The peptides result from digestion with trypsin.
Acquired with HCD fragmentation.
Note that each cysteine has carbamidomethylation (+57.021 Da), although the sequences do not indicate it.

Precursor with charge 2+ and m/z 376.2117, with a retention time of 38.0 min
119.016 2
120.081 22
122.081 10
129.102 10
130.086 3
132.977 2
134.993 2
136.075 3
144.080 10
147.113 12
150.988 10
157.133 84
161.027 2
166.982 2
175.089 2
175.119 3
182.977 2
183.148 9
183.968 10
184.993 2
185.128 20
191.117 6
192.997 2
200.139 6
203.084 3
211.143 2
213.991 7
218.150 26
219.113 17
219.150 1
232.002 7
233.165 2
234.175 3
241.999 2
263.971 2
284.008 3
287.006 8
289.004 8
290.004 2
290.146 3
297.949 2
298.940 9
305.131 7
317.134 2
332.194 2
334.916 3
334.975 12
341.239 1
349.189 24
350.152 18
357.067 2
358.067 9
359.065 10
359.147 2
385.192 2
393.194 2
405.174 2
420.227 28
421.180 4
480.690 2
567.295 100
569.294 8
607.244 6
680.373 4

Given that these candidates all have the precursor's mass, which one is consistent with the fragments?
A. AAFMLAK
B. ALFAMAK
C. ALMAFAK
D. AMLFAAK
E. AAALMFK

ALFAMAK, choice B. b and y ions that find a matching peak: 4 for A, 8 for B, 5 for C, 4 for D and 2 for E.

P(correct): 99%
Annotation:
147.113: y1+ +K
218.150: y2+ +A
349.189: y3+ +M
420.227: y4+ +A
567.295: y5+ +F
680.373: y6+ +L
185.128: b2+ +AL
332.194: b3+ +F
129.102: y1-H2O+
130.086: y1-NH3+
200.139: y2-H2O+
157.133: a2+
175.089: int AM-CO
191.117: int FA-CO
203.084: int AM
219.113: int FA
350.152: int FAM
120.081: immonium F
219.150: y2+ 13C